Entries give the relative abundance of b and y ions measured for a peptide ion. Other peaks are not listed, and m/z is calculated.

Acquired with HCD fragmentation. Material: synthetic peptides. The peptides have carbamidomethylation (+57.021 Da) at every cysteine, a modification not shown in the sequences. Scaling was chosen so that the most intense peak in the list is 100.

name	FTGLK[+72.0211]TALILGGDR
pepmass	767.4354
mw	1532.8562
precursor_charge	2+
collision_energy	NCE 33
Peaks
1. '175.119': 29 = y1
2. '249.123': 13 = b2
3. '306.145': 16 = b3
4. '404.189': 23 = y4
5. '419.229': 3 = b4
6. '517.273': 30 = y5
7. '630.357': 24 = y6
8. '743.441': 25 = y7
9. '814.478': 43 = y8
10. '915.526': 100 = y9
11. '1115.642': 55 = y10
12. '1228.726': 6 = y11
13. '1285.747': 28 = y12

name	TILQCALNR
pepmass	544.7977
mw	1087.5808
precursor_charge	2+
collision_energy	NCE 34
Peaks
1. '175.119': 25 = y1
2. '215.139': 42 = b2
3. '289.162': 8 = y2
4. '317.160': 1 = y5^2
5. '328.223': 4 = b3
6. '381.190': 2 = y6^2
7. '402.246': 8 = y3
8. '437.732': 2 = y7^2
9. '473.283': 15 = y4
10. '633.314': 63 = y5
11. '761.372': 55 = y6
12. '874.456': 100 = y7
13. '987.540': 2 = y8

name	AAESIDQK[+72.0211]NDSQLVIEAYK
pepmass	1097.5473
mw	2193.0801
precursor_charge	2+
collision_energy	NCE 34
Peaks
1. '143.081': 62 = b2
2. '147.113': 52 = y1
3. '272.124': 32 = b3
4. '310.176': 73 = y2
5. '359.156': 42 = b4
6. '381.213': 58 = y3
7. '472.240': 13 = b5
8. '510.256': 85 = y4
9. '587.267': 15 = b6
10. '623.340': 100 = y5
11. '715.326': 9 = b7
12. '722.408': 44 = y6
13. '835.492': 27 = y7
14. '915.442': 10 = b8
15. '1050.583': 28 = y9
16. '1165.610': 18 = y10
17. '1279.653': 36 = y11
18. '1479.769': 21 = y12
19. '1722.854': 22 = y14

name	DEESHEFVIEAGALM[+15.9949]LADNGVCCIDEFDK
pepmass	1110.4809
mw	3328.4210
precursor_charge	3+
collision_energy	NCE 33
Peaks
1. '147.113': 28 = y1
2. '245.077': 16 = b2
3. '262.140': 37 = y2
4. '409.208': 44 = y3
5. '538.251': 30 = y4
6. '543.741': 11 = b9^2
7. '598.210': 11 = b5
8. '608.262': 15 = b10^2
9. '643.780': 23 = b11^2
10. '653.278': 57 = y5
11. '672.291': 53 = b12^2
12. '707.810': 27 = b13^2
13. '727.253': 41 = b6
14. '766.362': 18 = y6
15. '874.321': 56 = b7
16. '901.873': 8 = y15^2
17. '973.390': 100 = b8
18. '1215.516': 50 = b10
19. '1286.554': 23 = b11
20. '1343.575': 15 = b12
21. '1356.556': 34 = y11
22. '1414.612': 55 = b13
23. '1471.583': 19 = y12
24. '1527.696': 10 = b14

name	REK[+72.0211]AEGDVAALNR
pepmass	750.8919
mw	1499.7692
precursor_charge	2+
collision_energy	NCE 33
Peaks
1. '175.119': 74 = y1
2. '286.151': 4 = b2
3. '289.162': 6 = y2
4. '402.246': 4 = y3
5. '408.222': 9 = y8^2
6. '429.701': 4 = b7^2
7. '473.283': 4 = y4
8. '479.235': 14 = b8^2
9. '486.267': 6 = b3
10. '514.754': 12 = b9^2
11. '544.320': 4 = y5
12. '550.273': 7 = b10^2
13. '557.304': 6 = b4
14. '643.389': 82 = y6
15. '686.347': 15 = b5
16. '743.368': 6 = b6
17. '815.437': 23 = y8
18. '858.395': 100 = b7
19. '944.480': 13 = y9
20. '957.464': 15 = b8
21. '1015.517': 13 = y10
22. '1028.501': 16 = b9
23. '1099.538': 35 = b10
24. '1212.622': 20 = b11
25. '1215.633': 15 = y11
26. '1326.665': 26 = b12
27. '1344.675': 24 = y12

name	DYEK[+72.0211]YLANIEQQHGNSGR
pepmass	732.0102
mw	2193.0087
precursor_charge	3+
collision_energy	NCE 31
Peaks
1. '175.119': 31 = y1
2. '232.140': 11 = y2
3. '279.098': 100 = b2
4. '319.172': 11 = y3
5. '386.163': 1 = b5^2
6. '408.140': 31 = b3
7. '442.210': 7 = y8^2
8. '490.237': 85 = y5
9. '506.731': 20 = y9^2
10. '608.256': 36 = b4
11. '620.295': 72 = y11^2
12. '627.296': 77 = y6
13. '655.813': 98 = y12^2
14. '656.309': 88 = b10^2
15. '712.355': 85 = y13^2
16. '755.354': 44 = y7
17. '771.320': 7 = b5
18. '793.887': 83 = y14^2
19. '881.408': 1 = b14^2
20. '883.413': 52 = y8
21. '884.404': 23 = b6
22. '893.945': 30 = y15^2
23. '958.466': 15 = y16^2
24. '1010.456': 1 = b17^2
25. '1012.456': 61 = y9
26. '1125.540': 17 = y10
27. '1239.583': 17 = y11
28. '1310.620': 17 = y12
29. '1311.610': 19 = b10
30. '1423.704': 4 = y13

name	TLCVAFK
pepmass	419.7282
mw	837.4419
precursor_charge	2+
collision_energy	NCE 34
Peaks
1. '147.113': 100 = y1
2. '215.139': 20 = b2
3. '294.181': 16 = y2
4. '365.218': 19 = y3
5. '464.287': 6 = y4
6. '624.317': 26 = y5
7. '737.401': 5 = y6

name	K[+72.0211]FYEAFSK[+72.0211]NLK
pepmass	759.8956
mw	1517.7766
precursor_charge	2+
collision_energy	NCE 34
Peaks
1. '147.113': 40 = y1
2. '260.197': 6 = y2
3. '348.192': 53 = b2
4. '374.240': 25 = y3
5. '511.255': 37 = b3
6. '574.356': 17 = y4
7. '640.298': 7 = b4
8. '661.388': 35 = y5
9. '808.456': 38 = y6
10. '879.493': 54 = y7
11. '1008.536': 50 = y8
12. '1171.599': 100 = y9
13. '1318.668': 28 = y10

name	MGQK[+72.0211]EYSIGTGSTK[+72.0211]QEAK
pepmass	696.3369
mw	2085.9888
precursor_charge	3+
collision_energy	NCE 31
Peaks
1. '147.113': 100 = y1
2. '189.069': 14 = b2
3. '218.150': 35 = y2
4. '317.128': 38 = b3
5. '323.647': 3 = b5^2
6. '338.187': 15 = y5^2
7. '347.193': 7 = y3
8. '405.179': 2 = b6^2
9. '432.227': 13 = y7^2
10. '448.695': 9 = b7^2
11. '460.738': 25 = y8^2
12. '475.251': 62 = y4
13. '511.262': 33 = y9^2
14. '517.244': 22 = b4
15. '533.747': 10 = b9^2
16. '646.286': 59 = b5
17. '675.367': 61 = y5
18. '721.362': 5 = y13^2
19. '776.415': 62 = y6
20. '809.350': 22 = b6
21. '863.447': 64 = y7
22. '896.382': 75 = b7
23. '920.468': 66 = y8
24. '935.430': 9 = b16^2
25. '1021.516': 22 = y9
26. '1066.487': 7 = b9
27. '1078.537': 100 = y10
28. '1224.557': 8 = b11
29. '1441.717': 1 = y13

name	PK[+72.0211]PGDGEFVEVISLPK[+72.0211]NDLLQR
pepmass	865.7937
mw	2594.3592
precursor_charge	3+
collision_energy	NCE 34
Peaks
1. '175.119': 9 = y1
2. '298.176': 13 = b2
3. '303.178': 3 = y2
4. '416.262': 3 = y3
5. '450.709': 7 = b8^2
6. '452.250': 1 = b4
7. '500.243': 15 = b9^2
8. '528.296': 21 = y8^2
9. '529.346': 11 = y4
10. '564.764': 6 = b10^2
11. '567.277': 5 = b5
12. '584.838': 2 = y9^2
13. '614.298': 1 = b11^2
14. '624.299': 2 = b6
15. '644.373': 2 = y5
16. '753.341': 20 = b7
17. '758.416': 8 = y6
18. '900.410': 36 = b8
19. '958.532': 6 = y7
20. '999.478': 11 = b9
21. '1055.584': 100 = y8
22. '1128.521': 29 = b10
23. '1168.668': 10 = y9
24. '1227.589': 9 = b11
25. '1255.700': 25 = y10
26. '1340.673': 1 = b12
27. '1368.785': 9 = y11
28. '1467.853': 1 = y12
29. '1596.896': 1 = y13

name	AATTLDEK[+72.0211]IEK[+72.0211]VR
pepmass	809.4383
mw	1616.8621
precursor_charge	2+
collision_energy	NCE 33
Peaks
1. '143.081': 8 = b2
2. '175.119': 43 = y1
3. '244.129': 5 = b3
4. '274.187': 10 = y2
5. '345.177': 4 = b4
6. '458.261': 13 = b5
7. '474.303': 10 = y3
8. '603.346': 19 = y4
9. '716.430': 16 = y5
10. '916.546': 100 = y6
11. '1045.589': 11 = y7
12. '1160.616': 26 = y8
13. '1273.700': 8 = y9

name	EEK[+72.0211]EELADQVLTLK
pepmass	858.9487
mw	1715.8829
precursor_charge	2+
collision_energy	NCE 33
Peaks
1. '147.113': 38 = y1
2. '259.092': 30 = b2
3. '260.197': 30 = y2
4. '361.245': 72 = y3
5. '459.209': 100 = b3
6. '474.329': 65 = y4
7. '573.397': 24 = y5
8. '588.251': 10 = b4
9. '701.456': 25 = y6
10. '717.294': 9 = b5
11. '816.483': 45 = y7
12. '887.520': 93 = y8
13. '1000.604': 62 = y9
14. '1129.646': 66 = y10
15. '1258.689': 59 = y11
16. '1458.805': 9 = y12